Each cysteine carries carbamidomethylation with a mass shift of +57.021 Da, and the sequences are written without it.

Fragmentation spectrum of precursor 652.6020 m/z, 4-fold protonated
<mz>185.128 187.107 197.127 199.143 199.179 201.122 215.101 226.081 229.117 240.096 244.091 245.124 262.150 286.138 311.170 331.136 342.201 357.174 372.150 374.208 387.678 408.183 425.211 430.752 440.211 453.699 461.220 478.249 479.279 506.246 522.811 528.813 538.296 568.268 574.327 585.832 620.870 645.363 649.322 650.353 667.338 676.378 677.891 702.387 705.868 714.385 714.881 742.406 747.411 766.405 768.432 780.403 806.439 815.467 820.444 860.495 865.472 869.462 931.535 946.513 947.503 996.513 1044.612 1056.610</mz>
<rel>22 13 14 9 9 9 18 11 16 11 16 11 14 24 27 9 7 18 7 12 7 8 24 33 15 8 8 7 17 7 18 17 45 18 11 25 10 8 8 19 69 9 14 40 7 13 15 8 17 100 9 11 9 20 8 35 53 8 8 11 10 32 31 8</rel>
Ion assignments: b2 185.128; int(PV) 197.127; int(VV) 199.143; int(VE-28) 201.122; int(NE-18) 226.081; int(VE) 229.117; int(NE) 244.091; y2-17 245.124; y2 262.150; int(PVN) 311.170; int(VEL) 342.201; int(NEQ) 372.150; b7^2+ 374.208; y3-17 408.183; y3 425.211; b8^2+ 430.752; int(PVNE) 440.211; b10^2+ 522.811; y4 538.296; int(PVNEQ) 568.268; b12^2+ 620.870; y5-18 649.322; y5 667.338; int(PAKEHI) 676.378; b13^2+ 677.891; b14^2+ 742.406; b7 747.411; y6 766.405; b15^2+ 806.439; b8 860.495; y7 865.472; b9 931.535; y8 996.513; b10 1044.612
First choice: ALPAKEHIALPVNEQMVVELYSR [very strong]
Formula: C117H191N31O34S
Theoretical neutral mass: 2606.3890 Da
Matched intensity: 65%
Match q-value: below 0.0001
Taxon: Nitrospira moscoviensis
Stretches of unproven order: A1-L2, P3-H7, P11-V12, S22-R23

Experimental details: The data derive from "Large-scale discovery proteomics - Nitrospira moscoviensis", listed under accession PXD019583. The biological source of the sample is Nitrospira moscoviensis. Sample details: run type: fraction series; strain: M-1; genome: NZ_CP011801.1; material: cells; medium: NOB mineral salts medium with nitrite; setting: membrane bioreactor, steady state; extract: soluble protein fraction, high pH reversed-phase fractionated; fraction: high pH fraction 6. The enzyme used for digestion was trypsin. Instrument = Q Exactive.